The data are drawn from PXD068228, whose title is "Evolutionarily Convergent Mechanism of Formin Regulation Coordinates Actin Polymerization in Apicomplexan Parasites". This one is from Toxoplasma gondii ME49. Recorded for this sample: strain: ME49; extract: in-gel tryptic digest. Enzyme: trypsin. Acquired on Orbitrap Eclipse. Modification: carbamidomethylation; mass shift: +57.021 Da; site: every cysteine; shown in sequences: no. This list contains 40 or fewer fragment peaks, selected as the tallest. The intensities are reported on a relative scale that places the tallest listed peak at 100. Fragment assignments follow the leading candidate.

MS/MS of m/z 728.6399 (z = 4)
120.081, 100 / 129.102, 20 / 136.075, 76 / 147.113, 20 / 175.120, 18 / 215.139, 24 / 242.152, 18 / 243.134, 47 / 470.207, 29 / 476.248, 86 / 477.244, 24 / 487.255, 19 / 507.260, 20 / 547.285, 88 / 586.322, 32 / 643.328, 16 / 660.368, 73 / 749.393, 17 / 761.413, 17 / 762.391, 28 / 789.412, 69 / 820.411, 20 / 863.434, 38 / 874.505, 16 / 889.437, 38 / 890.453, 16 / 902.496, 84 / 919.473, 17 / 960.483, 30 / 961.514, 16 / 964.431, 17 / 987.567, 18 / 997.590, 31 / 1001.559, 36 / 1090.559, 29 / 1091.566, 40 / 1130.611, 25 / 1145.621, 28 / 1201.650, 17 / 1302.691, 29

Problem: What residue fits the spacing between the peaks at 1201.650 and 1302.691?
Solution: A gap of 101.041 fits threonine (T), residue mass 101.048.

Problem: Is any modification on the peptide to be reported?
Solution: No.

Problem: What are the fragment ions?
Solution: 147.11 y1 | 476.25 y5 | 547.29 y6 | 660.37 y7 | 789.41 y8 | 902.50 y9 | 1001.56 y10 | 1130.61 y11 | 1201.65 y12 | 1302.69 y13 | 487.26 b6 | 586.32 b7 | 749.39 b8 | 820.41 b9 | 1091.57 b12 | 643.33 y13-NH3(2+) | 889.44 b10-H2O | 960.48 b11-H2O | 129.10 a2 | 215.14 internal-LT | 242.15 internal-AAV | 243.13 internal-LE | 136.08 immonium Y

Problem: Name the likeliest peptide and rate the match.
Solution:
1. VGSTAAVYASAILEYLTAEVLELAGNASK (99%)

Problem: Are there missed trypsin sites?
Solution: Zero.

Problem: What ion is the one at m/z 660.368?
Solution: That peak, m/z 660.368, is y7: the last 7 residues (LAGNASK), charge 1+.